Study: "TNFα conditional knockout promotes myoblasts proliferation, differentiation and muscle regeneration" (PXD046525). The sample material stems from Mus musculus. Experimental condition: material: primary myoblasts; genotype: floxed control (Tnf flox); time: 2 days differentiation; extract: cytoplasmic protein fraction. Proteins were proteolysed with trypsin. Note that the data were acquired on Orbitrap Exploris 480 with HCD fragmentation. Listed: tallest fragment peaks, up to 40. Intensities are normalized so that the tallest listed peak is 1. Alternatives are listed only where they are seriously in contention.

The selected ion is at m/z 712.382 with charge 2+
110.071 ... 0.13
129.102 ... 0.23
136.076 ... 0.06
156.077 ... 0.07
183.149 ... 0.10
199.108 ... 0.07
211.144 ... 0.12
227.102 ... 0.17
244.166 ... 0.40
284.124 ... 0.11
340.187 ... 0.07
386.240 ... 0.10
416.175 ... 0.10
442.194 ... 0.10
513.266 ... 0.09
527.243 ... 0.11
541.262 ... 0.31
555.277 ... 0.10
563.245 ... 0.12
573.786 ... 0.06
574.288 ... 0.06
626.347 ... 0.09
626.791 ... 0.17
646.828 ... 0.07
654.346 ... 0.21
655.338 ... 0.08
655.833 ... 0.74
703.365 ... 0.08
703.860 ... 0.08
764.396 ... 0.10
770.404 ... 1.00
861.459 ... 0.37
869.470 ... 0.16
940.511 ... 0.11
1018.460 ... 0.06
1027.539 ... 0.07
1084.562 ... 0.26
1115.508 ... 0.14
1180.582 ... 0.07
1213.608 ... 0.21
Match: IPEGSAVPATDAAPK
Estimated confidence: 0.90
Modifications: none
Share of listed intensity explained: 77%
Backbone bonds with an ion: 9 of 14
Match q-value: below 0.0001
Protein match: Septin-9 (Septin9, Q80UG5)
Residues: 173-187
Observed mass: 1422.749 Da
Peak labels: 129.102 = y1-H2O, 183.149 = a2, 199.108 = int PE-CO, 211.144 = b2, 227.102 = int PE, 244.166 = y2, 284.124 = int PEG, 340.187 = b3, 386.240 = y4, 442.194 = int PEGSA, 527.243 = int PATDAA, 541.262 = int PEGSAV, 555.277 = b6, 626.347 = a7, 646.828 = y14-H2O^2, 654.346 = b7, 655.338 = y7-H2O, 655.833 = y14^2, 703.365 = precursor-H2O^2, 703.860 = precursor-NH3^2, 770.404 = y8, 869.470 = y9, 940.511 = y10, 1027.539 = y11, 1084.562 = y12, 1180.582 = b13, 1213.608 = y13